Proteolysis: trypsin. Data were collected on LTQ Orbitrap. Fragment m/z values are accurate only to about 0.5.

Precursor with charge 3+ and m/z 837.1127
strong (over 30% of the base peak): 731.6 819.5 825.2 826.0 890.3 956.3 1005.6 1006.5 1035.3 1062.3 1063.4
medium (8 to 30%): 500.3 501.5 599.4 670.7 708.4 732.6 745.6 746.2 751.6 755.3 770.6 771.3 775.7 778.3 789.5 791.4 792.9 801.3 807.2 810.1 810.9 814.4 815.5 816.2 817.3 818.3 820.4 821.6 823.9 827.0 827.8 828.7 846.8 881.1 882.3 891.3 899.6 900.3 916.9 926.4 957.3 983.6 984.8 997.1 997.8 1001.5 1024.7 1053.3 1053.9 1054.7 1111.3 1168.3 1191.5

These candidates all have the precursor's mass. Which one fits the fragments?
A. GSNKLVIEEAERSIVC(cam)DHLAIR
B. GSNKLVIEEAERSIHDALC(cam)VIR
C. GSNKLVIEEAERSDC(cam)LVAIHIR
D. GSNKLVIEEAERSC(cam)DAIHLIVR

B, i.e. GSNKLVIEEAERSIHDALC(cam)VIR.

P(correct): 99%
What each peak is: 731.6 = y_6; 983.6 = y_8 +HD; 770.6 = y_13^2+; 899.6 = y_15^2+ +EE; 956.3 = y_16^2+ +I; 1005.6 = y_17^2+ +V; 500.3 = b_5; 599.4 = b_6 +V; 890.3 = b_16^2+; 1168.3 = b_21^2+; 670.7 = y_11^2+ or y_17^3+; 1062.3 = y_18^2+ or b_19^2+; 732.6 = y_6 13C; 984.8 = y_8 13C